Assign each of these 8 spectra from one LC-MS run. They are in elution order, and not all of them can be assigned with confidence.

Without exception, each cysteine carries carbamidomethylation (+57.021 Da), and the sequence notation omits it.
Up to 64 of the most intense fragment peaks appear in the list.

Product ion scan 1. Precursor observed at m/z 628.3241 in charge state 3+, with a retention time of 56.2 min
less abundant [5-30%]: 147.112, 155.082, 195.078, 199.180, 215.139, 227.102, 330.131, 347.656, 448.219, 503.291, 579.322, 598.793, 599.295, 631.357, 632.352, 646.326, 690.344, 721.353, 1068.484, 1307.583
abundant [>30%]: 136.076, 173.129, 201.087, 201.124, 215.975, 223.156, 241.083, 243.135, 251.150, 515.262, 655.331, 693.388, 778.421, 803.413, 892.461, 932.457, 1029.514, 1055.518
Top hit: HLKAEMQDDKLIIEEA, 90%
Labelled peaks: 201.087 y2-H2O, 223.156 a2, 251.150 b2, 330.131 y3-H2O, 579.322 b5, 598.793 b10++, 599.295 b10++ isotope, 646.326 b11-H2O++, 655.331 b11++, 1068.484 b9

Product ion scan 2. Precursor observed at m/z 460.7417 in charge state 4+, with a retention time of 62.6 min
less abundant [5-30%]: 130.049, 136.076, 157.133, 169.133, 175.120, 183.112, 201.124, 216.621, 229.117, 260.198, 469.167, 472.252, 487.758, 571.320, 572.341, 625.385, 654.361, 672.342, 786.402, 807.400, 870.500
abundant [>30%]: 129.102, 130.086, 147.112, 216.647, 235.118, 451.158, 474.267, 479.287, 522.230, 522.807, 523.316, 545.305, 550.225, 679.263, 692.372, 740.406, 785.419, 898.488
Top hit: ESHDVEVSALRDELLK, 90%
Labelled peaks: 129.102 y1-H2O, 130.086 y1-NH3, 147.112 y1, 260.198 y2, 451.158 b4-H2O, 469.167 b4, 479.287 y8++, 522.807 y9++, 550.225 b5-H2O, 572.341 y10++, 679.263 b6-H2O

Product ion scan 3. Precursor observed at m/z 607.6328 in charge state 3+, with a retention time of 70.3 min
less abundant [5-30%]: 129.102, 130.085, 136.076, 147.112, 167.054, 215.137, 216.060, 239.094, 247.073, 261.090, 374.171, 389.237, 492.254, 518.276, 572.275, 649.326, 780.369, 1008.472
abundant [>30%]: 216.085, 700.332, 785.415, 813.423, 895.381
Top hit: ATRNEQLIDMMELEK, 99%
Labelled peaks: 129.102 y1-H2O, 130.085 y1-NH3, 147.112 y1, 247.073 internal-DM, 261.090 internal-ME, 374.171 internal-MEL, 389.237 y3, 518.276 y4, 572.275 b5, 649.326 y5, 700.332 b6, 780.369 y6, 813.423 b7, 895.381 y7, 1008.472 y8

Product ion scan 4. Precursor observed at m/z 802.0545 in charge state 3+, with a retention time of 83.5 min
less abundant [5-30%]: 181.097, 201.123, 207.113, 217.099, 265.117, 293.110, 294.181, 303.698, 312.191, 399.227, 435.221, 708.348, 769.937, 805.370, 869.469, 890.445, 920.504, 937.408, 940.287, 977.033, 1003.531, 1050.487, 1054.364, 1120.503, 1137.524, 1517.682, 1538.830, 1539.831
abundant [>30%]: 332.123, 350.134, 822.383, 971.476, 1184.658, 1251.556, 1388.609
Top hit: FSDLPTILEHNSIDNGQNFSR, 99%
Labelled peaks: 201.123 internal-SI, 207.113 a2, 217.099 b2-H2O, 294.181 internal-LPT-H2O, 312.191 internal-LPT, 332.123 b3-H2O, 350.134 b3, 708.348 y6, 805.370 y7-NH3, 822.383 y7, 869.469 b8-H2O, 937.408 y8, 971.476 y17++, 1050.487 y9, 1120.503 y10-NH3, 1137.524 y10, 1251.556 y11, 1388.609 y12, 1517.682 y13

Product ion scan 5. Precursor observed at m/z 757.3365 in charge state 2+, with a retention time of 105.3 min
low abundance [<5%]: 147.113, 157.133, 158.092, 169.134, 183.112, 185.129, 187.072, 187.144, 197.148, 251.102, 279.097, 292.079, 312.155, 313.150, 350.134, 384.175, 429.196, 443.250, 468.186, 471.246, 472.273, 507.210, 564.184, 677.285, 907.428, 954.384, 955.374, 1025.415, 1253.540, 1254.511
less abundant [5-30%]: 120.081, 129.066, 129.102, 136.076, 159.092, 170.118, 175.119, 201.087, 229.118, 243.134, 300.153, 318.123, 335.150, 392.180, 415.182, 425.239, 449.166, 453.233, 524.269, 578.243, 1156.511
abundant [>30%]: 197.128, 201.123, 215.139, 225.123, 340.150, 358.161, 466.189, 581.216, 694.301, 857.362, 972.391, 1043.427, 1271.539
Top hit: EIDLADYLDMCR, 99%
Labelled peaks: 136.076 Imm-Y, 157.133 internal-LA-CO, 158.092 y1-NH3, 175.119 y1, 185.129 internal-LA, 187.072 internal-AD, 201.123 internal-ID-CO, 215.139 a2, 225.123 b2-H2O, 229.118 internal-ID, 243.134 b2, 251.102 internal-DY-CO, 279.097 internal-DY, 292.079 internal-MC, 300.153 internal-DLA, 318.123 y2-NH3, 335.150 y2, 340.150 b3-H2O, 350.134 internal-ADY, 358.161 b3, 392.180 internal-DYL, 415.182 internal-DLAD, 443.250 a4, 449.166 y3-NH3, 453.233 b4-H2O, 466.189 y3, 471.246 b4, 507.210 internal-DYLD, 524.269 b5-H2O, 564.184 y4-NH3, 581.216 y4, 694.301 y5, 857.362 y6, 954.384 y7-H2O, 972.391 y7, 1025.415 y8-H2O, 1043.427 y8, 1156.511 y9, 1254.511 y10-NH3, 1271.539 y10

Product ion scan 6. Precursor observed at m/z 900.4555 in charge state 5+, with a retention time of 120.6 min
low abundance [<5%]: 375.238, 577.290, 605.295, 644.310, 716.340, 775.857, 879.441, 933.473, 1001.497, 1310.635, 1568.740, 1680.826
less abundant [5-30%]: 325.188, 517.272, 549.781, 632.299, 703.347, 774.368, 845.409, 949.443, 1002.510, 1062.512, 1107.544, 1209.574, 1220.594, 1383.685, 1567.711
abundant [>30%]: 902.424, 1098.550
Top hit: YTNDRGELIFTAADIKGYANPQVSGYLGVWVPVGAAADQDVR via the M+1 peak, 90%
Labelled peaks: 325.188 internal-PQV, 517.272 y4, 549.781 y11++, 605.295 b10++, 632.299 y5, 703.347 y6, 774.368 y7, 775.857 b14-NH3++, 845.409 y8, 902.424 y9, 933.473 b17++, 949.443 b8, 1001.497 y10, 1062.512 b9, 1098.550 y11, 1107.544 b20++, 1209.574 b10, 1310.635 b11, 1383.685 y13, 1567.711 b14, 1680.826 b15

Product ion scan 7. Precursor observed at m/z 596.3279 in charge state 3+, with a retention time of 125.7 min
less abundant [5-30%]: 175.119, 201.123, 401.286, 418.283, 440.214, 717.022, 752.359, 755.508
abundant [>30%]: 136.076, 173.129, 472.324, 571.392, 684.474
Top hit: SIDNPLNDYALVALLR, 90%
Labelled peaks: 136.076 Imm-Y, 173.129 a2, 175.119 y1, 201.123 b2, 401.286 y3, 440.214 internal-IDNP, 472.324 y4, 571.392 y5, 684.474 y6, 755.508 y7

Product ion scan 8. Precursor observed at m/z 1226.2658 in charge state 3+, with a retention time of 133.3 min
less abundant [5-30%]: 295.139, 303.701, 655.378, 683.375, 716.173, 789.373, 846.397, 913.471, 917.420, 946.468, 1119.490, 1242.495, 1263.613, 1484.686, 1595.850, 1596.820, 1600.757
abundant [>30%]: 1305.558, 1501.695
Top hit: SATNFEITVSNVPNTISGIMVPVWSDQNGQDDIK, 30%; SATNFELTVSNVPNTISGIMVPVWSDQNGQDDIK, 30%; another sequence or form, 40%
The sequence fits with Ile and with Leu.
Labelled peaks, taking the likeliest candidate: 789.373 y7, 846.397 b8-H2O, 917.420 y8, 946.468 b9-NH3, 1119.490 y10, 1263.613 b12, 1305.558 y11, 1484.686 y13-NH3, 1501.695 y13, 1600.757 y14

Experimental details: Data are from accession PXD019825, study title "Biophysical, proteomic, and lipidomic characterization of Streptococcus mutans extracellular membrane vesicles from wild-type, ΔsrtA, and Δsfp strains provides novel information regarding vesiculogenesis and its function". organism=Streptococcus mutans serotype C. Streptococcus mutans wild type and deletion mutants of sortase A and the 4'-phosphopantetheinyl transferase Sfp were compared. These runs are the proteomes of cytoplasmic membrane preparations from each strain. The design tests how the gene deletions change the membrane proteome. The sample: material: cytoplasmic membrane; medium: Terleckyj defined medium; genotype: sfp deletion. The sample was digested using trypsin. Mass spectrometer: Q Exactive HF.